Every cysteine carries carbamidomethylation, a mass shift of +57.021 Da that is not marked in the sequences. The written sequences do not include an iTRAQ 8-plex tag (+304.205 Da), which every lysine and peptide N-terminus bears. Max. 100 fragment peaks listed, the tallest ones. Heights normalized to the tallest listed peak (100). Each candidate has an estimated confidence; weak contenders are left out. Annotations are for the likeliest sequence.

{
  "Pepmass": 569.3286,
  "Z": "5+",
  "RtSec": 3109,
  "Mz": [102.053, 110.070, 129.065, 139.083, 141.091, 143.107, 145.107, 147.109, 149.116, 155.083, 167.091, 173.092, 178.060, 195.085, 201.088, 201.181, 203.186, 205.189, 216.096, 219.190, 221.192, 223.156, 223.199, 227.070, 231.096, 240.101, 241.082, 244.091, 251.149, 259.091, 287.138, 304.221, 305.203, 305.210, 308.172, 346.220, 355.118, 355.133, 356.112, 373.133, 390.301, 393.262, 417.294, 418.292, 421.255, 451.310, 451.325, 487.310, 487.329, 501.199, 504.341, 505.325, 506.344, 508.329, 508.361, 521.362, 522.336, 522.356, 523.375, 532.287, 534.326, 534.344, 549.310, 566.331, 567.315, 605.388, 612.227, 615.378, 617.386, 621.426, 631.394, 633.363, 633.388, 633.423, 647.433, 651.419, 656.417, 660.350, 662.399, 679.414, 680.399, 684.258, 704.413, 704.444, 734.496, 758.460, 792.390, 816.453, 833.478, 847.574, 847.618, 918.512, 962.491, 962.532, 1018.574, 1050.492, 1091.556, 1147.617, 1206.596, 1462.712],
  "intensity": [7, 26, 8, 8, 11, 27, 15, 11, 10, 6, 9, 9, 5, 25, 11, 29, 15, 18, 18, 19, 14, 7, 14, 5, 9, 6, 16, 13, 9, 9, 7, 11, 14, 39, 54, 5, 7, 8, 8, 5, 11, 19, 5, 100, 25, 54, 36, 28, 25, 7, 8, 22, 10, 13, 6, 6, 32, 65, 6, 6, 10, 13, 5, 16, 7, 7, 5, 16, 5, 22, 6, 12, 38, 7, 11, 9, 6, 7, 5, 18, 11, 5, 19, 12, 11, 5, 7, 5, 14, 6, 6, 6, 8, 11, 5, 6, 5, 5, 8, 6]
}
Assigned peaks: 451.325 y(1); 522.356 y(2); 621.426 y(3); 734.496 y(4); 418.292 b(1); 505.325 b(2); 633.388 b(3); 704.413 b(4); 833.478 b(5); 962.491 b(6); 1091.556 b(7); 1206.596 b(8); 1462.712 b(10); 487.310 b(2)-H2O; 615.378 b(3)-H2O; 816.453 b(5)-NH3; 390.301 a(1); 605.388 a(3); 308.172 internal LGH; 373.133 internal EDQ; 421.255 internal LLGH; 110.070 H immonium
Assignment: ISQAEEEDQQLLGHLLLVAK, near certain, 99%
Calculated monoisotopic mass: 2841.6061 Da; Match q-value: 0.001; Species: Felis catus; Residues whose order the peaks leave open: L11-L16

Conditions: The sample originates from Felis catus. Proteins were proteolysed with trypsin. Spectra from TripleTOF 5600.